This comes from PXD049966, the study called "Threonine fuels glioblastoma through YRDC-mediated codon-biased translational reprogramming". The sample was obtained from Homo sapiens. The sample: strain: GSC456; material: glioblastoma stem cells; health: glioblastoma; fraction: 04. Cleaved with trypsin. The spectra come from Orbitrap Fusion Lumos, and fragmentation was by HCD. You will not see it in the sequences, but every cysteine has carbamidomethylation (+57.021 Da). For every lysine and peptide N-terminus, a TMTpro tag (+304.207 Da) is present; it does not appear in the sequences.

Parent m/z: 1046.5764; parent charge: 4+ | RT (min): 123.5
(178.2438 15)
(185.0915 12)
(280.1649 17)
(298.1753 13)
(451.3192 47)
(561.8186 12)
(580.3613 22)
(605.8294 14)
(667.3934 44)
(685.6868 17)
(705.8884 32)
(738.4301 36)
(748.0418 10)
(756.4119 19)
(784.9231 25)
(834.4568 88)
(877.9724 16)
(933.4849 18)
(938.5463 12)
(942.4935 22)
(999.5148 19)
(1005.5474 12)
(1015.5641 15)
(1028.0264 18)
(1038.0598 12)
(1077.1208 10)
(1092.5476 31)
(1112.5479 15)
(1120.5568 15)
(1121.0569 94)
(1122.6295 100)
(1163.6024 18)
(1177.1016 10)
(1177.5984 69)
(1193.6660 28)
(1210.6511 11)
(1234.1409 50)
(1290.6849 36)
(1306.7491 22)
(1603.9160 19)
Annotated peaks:
m/z 1122.6295: y(8)
m/z 1121.0569: b(16)(2+)
m/z 834.4568: b(10)(2+)
m/z 1177.5984: b(17)(2+)
m/z 1234.1409: b(18)(2+)
m/z 451.3192: y(1)
m/z 667.3934: y(3)
m/z 738.4301: y(4)
m/z 1290.6849: b(19)(2+)
m/z 705.8884: b(7)(2+)
m/z 1092.5476: b(15)(2+)
m/z 1193.6660: y(9)
m/z 784.9231: b(9)(2+)
m/z 942.4935: b(12)(2+)
m/z 580.3613: y(2)
m/z 1306.7491: y(10)
m/z 756.4119: b(8)(2+)
m/z 1603.9160: y(13)
m/z 999.5148: b(13)(2+)
m/z 1028.0264: b(14)(2+)
m/z 933.4849: b(12)-H2O(2+)
m/z 280.1649: internal LPS-H2O
m/z 877.9724: b(11)(2+)
m/z 1112.5479: b(16)-NH3(2+)
m/z 605.8294: b(5)(2+)
m/z 298.1753: internal LPS
m/z 561.8186: y(8)(2+)
m/z 185.0915: internal PS
m/z 938.5463: y(6)
m/z 1210.6511: b(5)
Matches:
1) DKDQDSITGVSENGEGIILPSIIAPSSLASEK (0.98)
Modified residues: only the fixed ones
Elemental formula: C163[13C]21H307N39[15N]6O63
Error: +0.9 ppm
Matched intensity: 88%
Bonds covered: 22 of 31
Residues the ladder does not order: D1-D5, S6-I7, P20-I22, P25-S26, S27-L28